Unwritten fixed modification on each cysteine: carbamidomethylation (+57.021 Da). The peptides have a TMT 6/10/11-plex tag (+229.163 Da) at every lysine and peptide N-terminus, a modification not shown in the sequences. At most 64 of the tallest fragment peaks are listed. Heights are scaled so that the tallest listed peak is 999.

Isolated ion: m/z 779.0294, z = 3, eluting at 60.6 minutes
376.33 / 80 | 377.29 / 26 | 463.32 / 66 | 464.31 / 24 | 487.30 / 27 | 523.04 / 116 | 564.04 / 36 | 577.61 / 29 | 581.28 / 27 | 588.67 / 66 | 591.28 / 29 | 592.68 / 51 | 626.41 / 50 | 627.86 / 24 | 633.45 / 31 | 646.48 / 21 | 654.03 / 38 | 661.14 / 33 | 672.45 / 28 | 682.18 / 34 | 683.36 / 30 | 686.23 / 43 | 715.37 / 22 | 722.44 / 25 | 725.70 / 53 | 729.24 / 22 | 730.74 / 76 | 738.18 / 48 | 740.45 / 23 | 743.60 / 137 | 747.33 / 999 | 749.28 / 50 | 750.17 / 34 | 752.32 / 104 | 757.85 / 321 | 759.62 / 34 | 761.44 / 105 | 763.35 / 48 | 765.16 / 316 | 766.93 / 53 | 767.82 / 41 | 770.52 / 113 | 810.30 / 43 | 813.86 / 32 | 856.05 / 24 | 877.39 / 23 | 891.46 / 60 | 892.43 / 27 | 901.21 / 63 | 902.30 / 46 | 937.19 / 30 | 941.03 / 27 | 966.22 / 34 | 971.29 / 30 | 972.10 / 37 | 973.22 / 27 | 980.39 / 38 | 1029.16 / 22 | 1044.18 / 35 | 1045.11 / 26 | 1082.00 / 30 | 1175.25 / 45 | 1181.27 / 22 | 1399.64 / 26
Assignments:
ion	m/z
y1	376.33
y2	463.32
y3	626.41
y8²⁺	646.48
b3	487.30
b8²⁺	523.04
y1+i	377.29
y2+i	464.31
Ranked matches: {"SGLNEDQAMMQDCYSK": "90%"}
Monoisotopic mass: 2334.0696 Da
Explained intensity: 10%
Cleavages seen: 5 of 15
From protein: Serine/threonine-protein kinase SMG1 (SMG1, Q96Q15)
Location: 1917-1932
Protein's organism: Homo sapiens
Neutral mass: 2334.066 Da

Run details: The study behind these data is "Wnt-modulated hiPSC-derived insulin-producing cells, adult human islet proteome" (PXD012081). Sample origin: Homo sapiens. The study tests whether modulating Wnt signalling (WNT3A, WNT4, WNT5A, WNT5B, WNT5A plus WNT5B, or the tankyrase inhibitor G007-LK) helps hiPSC-derived stage 7 insulin-producing cells mature toward adult human islets. Cells from three hiPSC lines at stages S6, S7 day 7, S7 day 14 and Wnt-modulated S7 cells, together with pooled adult human islets, were compared by TMT 11-plex global proteomics. Each LC-MS run is one basic-pH fraction of a multiplexed pool, so each run holds all conditions. Experimental condition: run type: fraction series; material: hiPSC-derived pancreatic endocrine cells and adult pancreatic islets (mixed in TMT pool); extract: basic pH reversed-phase peptide fraction. The peptides come from proteins digested with trypsin. The spectra come from Orbitrap Fusion, and fragmentation was by CID. Fragments were measured at unit resolution, so match them within 0.5 m/z.